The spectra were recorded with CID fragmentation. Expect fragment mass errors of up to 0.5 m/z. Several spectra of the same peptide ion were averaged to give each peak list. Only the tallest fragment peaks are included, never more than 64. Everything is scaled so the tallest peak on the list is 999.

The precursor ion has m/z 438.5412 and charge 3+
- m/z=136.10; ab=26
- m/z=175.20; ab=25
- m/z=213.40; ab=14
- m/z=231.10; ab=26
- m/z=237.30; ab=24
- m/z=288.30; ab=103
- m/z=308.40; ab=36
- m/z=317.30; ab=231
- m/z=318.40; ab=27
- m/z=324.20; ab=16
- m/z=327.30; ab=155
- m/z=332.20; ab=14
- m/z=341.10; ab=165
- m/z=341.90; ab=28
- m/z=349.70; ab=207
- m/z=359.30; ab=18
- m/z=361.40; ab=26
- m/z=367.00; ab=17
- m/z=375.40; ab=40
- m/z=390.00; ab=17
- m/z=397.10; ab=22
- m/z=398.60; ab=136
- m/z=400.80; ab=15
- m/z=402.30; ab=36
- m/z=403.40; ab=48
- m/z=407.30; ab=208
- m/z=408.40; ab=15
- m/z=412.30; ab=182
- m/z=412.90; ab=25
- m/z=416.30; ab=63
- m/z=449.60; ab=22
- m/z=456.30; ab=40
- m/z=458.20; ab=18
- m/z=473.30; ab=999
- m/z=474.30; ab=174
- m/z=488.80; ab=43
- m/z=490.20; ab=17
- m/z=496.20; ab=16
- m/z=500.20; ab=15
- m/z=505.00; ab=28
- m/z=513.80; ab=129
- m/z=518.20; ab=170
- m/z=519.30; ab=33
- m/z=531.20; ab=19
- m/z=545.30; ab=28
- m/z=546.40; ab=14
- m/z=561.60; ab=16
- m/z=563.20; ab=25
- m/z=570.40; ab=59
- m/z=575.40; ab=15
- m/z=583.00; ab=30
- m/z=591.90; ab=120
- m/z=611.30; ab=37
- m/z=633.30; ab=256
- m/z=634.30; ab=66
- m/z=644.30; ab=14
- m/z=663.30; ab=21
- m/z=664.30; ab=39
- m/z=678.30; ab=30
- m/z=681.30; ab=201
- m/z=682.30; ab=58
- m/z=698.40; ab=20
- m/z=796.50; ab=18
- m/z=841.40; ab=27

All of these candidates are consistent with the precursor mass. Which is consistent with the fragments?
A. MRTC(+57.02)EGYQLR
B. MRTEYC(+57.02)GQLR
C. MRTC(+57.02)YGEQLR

MRTEYC(+57.02)GQLR, choice B.

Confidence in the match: near certain
Annotated peaks: 175.20 -> y1 | 288.30 -> y2 | 416.30 -> y3 | 473.30 -> y4 | 237.30 -> y4^2 | 633.30 -> y5 | 317.30 -> y5^2 | 398.60 -> y6^2 | 591.90 -> y9^2 | 518.20 -> b4 | 681.30 -> b5 | 341.10 -> b5^2 | 841.40 -> b6 | 449.60 -> b7^2 | 570.40 -> b9^2 | 456.30 -> y4-NH3 | 663.30 -> b5-H2O | 664.30 -> b5-NH3 | 412.30 -> b6-H2O^2 | 513.80 -> y8^2 or b8^2 | 136.10 -> immonium Y | 474.30 -> y4 isotope | 519.30 -> b4 isotope | 634.30 -> y5 isotope | 682.30 -> b5 isotope